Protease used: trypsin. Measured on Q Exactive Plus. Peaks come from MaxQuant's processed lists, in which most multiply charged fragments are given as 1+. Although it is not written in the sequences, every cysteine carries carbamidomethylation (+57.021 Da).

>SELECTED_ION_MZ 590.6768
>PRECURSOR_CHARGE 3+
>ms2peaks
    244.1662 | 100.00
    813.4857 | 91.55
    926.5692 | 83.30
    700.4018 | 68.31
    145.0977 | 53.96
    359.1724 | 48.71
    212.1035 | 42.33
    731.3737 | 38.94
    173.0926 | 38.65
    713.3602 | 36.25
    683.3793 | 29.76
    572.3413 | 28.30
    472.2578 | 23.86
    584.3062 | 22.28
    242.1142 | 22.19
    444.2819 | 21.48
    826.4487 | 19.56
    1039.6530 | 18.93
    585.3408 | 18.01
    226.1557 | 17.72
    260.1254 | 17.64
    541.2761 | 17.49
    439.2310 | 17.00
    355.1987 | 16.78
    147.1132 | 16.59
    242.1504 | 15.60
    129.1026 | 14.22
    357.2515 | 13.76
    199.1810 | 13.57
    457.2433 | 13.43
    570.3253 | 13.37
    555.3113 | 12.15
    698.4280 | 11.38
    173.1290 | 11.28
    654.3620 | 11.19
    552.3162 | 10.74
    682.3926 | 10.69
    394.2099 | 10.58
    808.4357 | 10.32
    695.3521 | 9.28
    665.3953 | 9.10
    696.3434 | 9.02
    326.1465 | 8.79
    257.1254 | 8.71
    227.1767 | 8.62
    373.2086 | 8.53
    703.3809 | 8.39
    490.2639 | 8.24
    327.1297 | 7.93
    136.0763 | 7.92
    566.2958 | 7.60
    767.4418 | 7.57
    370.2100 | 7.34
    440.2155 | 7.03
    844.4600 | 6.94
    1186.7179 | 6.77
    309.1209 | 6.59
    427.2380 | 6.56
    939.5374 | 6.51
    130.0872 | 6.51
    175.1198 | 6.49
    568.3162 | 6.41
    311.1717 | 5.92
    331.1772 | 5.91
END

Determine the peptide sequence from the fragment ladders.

The precursor is at m/z 590.6768, its charge is 3+, and its neutral mass is 1769.009 Da.

y series | from C-terminus | start H2O + H+ (19.018):
y1 147.1132: +128.0954 = K
y2 244.1662: +97.0530 = P
y3 357.2515: +113.0853 = L/I
y4 444.2819: +87.0304 = S
y5 572.3413: +128.0594 = Q
y6 700.4018: +128.0605 = Q
y7 813.4857: +113.0839 = L/I
y8 926.5692: +113.0835 = L/I
y9 1039.6530: +113.0838 = L/I
y10 1186.7179: +147.0649 = F
Subtract the last y ion from the whole peptide (MH+): 583.30 = a gap, left open

Here is the b series, read from the N-terminus and starting from a proton (1.007):
b2 173.0926: +172.0853 = possibly A + T
b3 260.1254: +87.0328 = S
b4 373.2086: +113.0832 = L/I
b6 584.3062: +211.0976 = possibly N + P
b7 731.3737: +147.0675 = F
b8 844.4600: +113.0863 = L/I

These singly charged ions give only part of the sequence: [172.0853 Da]SL[211.0976 Da]FLLLQQSLPK. Any L could be I.

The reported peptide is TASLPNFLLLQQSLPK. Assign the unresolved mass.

TA accounts for the 172.0853 gap (calc. 172.085).
PN accounts for the 211.0976 gap (calc. 211.096).
Its calculated mass is 1769.009 Da, and the precursor gives 1769.009.

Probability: 99%
Peak annotations:
129.1026  y1-H2O
130.0872  y1-NH3
145.0977  a2
147.1132  y1
173.0926  b2
199.1810  internal-LL-CO
212.1035  internal-PN
226.1557  y2-H2O
227.1767  internal-LL
242.1142  b3-H2O
242.1504  internal-LQ
244.1662  y2
257.1254  internal-QQ
260.1254  b3
355.1987  b4-H2O
357.2515  y3
359.1724  internal-PNF
370.2100  internal-LQQ
373.2086  b4
444.2819  y4
457.2433  internal-LQQS
472.2578  internal-LPNF
555.3113  y5-NH3
566.2958  b6-H2O
572.3413  y5
584.3062  b6
585.3408  internal-PNFLL
682.3926  y6-H2O
683.3793  y6-NH3
698.4280  internal-PNFLLL
700.4018  y6
703.3809  a7
713.3602  b7-H2O
731.3737  b7
813.4857  y7
826.4487  b8-H2O
844.4600  b8
926.5692  y8
939.5374  b9-H2O
1039.6530  y9
1186.7179  y10